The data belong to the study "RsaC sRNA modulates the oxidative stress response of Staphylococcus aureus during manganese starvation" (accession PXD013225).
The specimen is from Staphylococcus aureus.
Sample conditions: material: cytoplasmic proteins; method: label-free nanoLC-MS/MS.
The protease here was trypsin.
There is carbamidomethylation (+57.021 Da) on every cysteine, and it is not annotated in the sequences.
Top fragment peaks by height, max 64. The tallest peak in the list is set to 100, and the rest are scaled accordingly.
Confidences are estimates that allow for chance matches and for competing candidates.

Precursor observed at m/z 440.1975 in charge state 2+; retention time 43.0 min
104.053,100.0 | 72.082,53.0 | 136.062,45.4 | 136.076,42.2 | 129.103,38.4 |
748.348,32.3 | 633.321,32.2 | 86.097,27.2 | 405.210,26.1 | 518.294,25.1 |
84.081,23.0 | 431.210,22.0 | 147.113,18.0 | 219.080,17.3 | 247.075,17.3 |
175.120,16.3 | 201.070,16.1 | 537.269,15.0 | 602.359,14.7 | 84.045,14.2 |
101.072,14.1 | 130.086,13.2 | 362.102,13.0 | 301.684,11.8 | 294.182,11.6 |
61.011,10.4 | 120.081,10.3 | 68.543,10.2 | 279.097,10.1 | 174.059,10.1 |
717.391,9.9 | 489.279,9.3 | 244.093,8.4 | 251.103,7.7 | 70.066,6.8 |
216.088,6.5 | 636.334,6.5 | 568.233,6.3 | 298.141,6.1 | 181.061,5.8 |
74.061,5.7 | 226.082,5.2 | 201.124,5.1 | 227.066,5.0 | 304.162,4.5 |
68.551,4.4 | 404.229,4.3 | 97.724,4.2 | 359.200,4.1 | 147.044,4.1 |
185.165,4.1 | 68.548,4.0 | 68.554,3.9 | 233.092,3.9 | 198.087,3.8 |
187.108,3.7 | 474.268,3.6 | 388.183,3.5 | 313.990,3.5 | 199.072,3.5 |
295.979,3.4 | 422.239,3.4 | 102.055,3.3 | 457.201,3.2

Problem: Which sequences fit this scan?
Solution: MDDLTER
Estimated confidence: 99%
Not ruled out: none in contention

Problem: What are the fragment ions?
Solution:
74.061  imm(T)
84.045  imm(E-H2O)
86.097  imm(L/I)
102.055  imm(E)
104.053  imm(M)
175.120  y1
219.080  a2
247.075  b2
304.162  y2
362.102  b3
388.183  y3-NH3
405.210  y3
518.294  y4
633.321  y5
748.348  y6

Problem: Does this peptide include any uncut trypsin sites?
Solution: None.

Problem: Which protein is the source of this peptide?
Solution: UDP-N-acetylenolpyruvoylglucosamine reductase (murB, P61431), residues 206 to 212.

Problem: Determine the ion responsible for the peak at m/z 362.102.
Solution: The ion observed at m/z 362.102 is b3. It represents the first 3 residues (MDD), charge 1+.